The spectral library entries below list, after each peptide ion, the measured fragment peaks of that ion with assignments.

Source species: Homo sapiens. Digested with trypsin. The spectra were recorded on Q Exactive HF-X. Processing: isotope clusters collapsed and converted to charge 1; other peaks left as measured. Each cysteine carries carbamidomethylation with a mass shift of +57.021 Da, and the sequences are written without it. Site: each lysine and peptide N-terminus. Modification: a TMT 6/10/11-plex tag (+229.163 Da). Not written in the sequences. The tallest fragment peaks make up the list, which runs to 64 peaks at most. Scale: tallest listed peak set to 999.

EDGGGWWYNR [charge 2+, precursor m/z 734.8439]
104.053	45	?
110.071	92	?
112.087	54	imm(R-NH3)
120.081	53	?
136.076	194	imm(Y)
158.093	65	y1-NH3
159.092	382	imm(W)
173.150	48	?
175.119	343	y1
175.156	37	?
186.153	45	?
187.086	27	?
188.160	67	?
216.098	28	?
230.170	703	cleaved tag
244.093	74	?
248.181	120	?
255.109	41	?
272.135	110	y2-NH3
289.133	37	?
289.162	43	y2
316.218	101	?
331.218	86	a1
344.213	162	?
345.197	44	?
359.213	97	b1
376.276	140	?
391.161	67	?
402.255	29	?
418.172	40	?
435.199	51	y3-NH3
437.200	41	?
452.225	42	y3
474.240	194	b2
512.303	43	?
559.292	47	?
588.284	40	b4
621.278	26	y4-NH3
638.305	35	y4
643.345	73	?
645.305	194	b5
702.898	33	?
774.383	36	?
803.390	176	a6
831.384	317	b6
888.406	26	?
978.662	26	?
989.469	77	a7
995.450	367	y8
1017.464	115	b7
1031.488	28	?
1110.476	97	y9
1125.474	154	?
1239.518	69	?
1293.529	53	?
1295.537	79	?
1310.772	28	?
1311.557	586	?
1311.749	46	?
1314.563	233	?
1451.661	58	?
1467.879	88	?
1468.682	999	p
1533.771	98	?
Match confidence: very high

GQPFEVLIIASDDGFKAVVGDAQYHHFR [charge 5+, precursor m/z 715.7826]
102.055	28	imm(E)
110.071	65	imm(H)
120.081	71	imm(F)
157.134	56	internal IA-CO
159.077	28	internal AS
175.119	81	y1
185.129	59	internal IA
199.181	214	internal LI-CO
213.160	35	internal VL
217.134	30	?
227.176	113	internal LI
229.119	28	internal EV
230.171	136	cleaved tag
248.181	40	?
322.188	90	y2
330.270	33	?
374.171	59	internal PFE
376.276	34	?
387.256	30	a2
415.251	450	b2
429.303	28	internal KA
459.247	132	y3
512.304	104	b3
562.356	53	internal GFK
596.306	141	y4
601.350	124	?
631.378	182	a4
633.393	34	internal GFKA
659.372	258	b4
677.383	39	internal DGFK
759.370	89	y5
760.421	50	a5
788.415	999	b5
859.491	53	a6
863.447	37	?
879.441	28	?
887.426	31	y6
887.484	728	b6
932.469	54	?
950.479	129	?
958.465	246	y7
1000.569	390	b7
1021.513	75	?
1049.551	52	?
1073.493	70	y8
1113.653	82	b8
1120.585	50	?
1130.514	351	y9
1212.561	36	y10-NH3
1229.582	382	y10
1255.568	43	?
1328.651	74	y11
1399.689	75	y12
1430.839	29	?
1483.680	51	?
1596.762	30	?
1756.948	73	y13
1961.037	181	y15
2076.063	96	y16
2191.093	83	y17
2278.121	230	y18
2331.144	52	y19-H2O
2349.162	314	y19
2462.245	100	y20
Match confidence: very high

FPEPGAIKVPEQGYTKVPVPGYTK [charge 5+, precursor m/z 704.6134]
110.071	15	?
136.076	26	imm(Y)
155.081	26	?
227.103	11	?
230.170	134	cleaved tag
246.127	24	?
248.181	19	?
336.716	13	?
344.213	46	?
348.734	14	?
349.245	15	a1
376.276	84	y1
377.239	54	b1
429.303	17	?
457.299	48	?
475.344	15	?
477.323	41	y2
562.376	48	?
603.334	48	b3
620.362	57	?
672.425	32	?
675.461	42	?
733.445	19	?
734.448	22	?
757.409	15	b5
776.450	10	y5-H2O
788.545	12	?
789.548	16	?
794.462	125	y5
828.445	18	b6
847.532	16	?
856.471	12	?
951.607	10	?
952.612	21	?
990.584	14	y7
1064.692	13	?
1198.608	15	?
1251.778	85	?
1278.710	13	?
1279.775	11	?
1298.788	68	b8
1369.865	14	a9
1377.779	11	?
1391.874	29	?
1392.807	32	?
1397.857	59	b9
1408.902	999	?
1409.820	51	?
1547.958	12	y10
1612.975	11	?
1623.954	12	b11
1809.034	10	b13
1812.045	10	?
2112.276	22	?
2155.222	19	?
2302.291	21	?
2430.406	31	b16
2501.477	16	a17
2529.471	33	b17
2697.599	18	a19
2725.594	20	b19
Match confidence: very high

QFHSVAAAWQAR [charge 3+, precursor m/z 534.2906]
101.071	37	imm(Q)
110.072	896	imm(H)
120.081	102	imm(F)
136.076	212	?
158.093	63	y1-NH3
159.092	189	imm(W)
159.113	88	internal SV-CO
175.120	206	y1
187.108	56	internal SV
230.171	365	cleaved tag
246.157	40	y2
248.182	242	?
258.125	41	internal AW
269.162	49	?
298.120	39	?
315.146	73	internal WQ
324.147	36	?
330.235	61	a1
332.158	37	?
339.178	45	?
345.198	39	?
356.193	434	b4-H2O 2+
358.230	395	b1
374.216	61	y3
376.277	360	?
386.184	34	internal AWQ
409.741	89	?
469.266	69	?
477.304	126	a2
505.299	625	b2
523.346	180	?
526.300	34	?
560.296	117	y4
597.358	84	?
614.363	999	a3
620.399	158	?
626.271	41	?
631.333	165	y5
642.359	610	b3
683.385	136	?
701.395	204	a4
702.371	253	y6
715.525	119	?
729.391	591	b4
744.523	86	?
758.484	53	?
773.409	454	y7
782.454	319	?
783.441	34	?
800.464	110	a5
810.449	89	b5-H2O
815.598	38	?
828.460	43	b5
843.592	47	?
872.477	119	y8
892.502	52	?
899.497	94	b6
909.528	181	?
911.496	71	?
913.499	40	?
955.534	166	?
959.510	140	y9
1068.618	333	?
1443.942	64	?
Match confidence: very high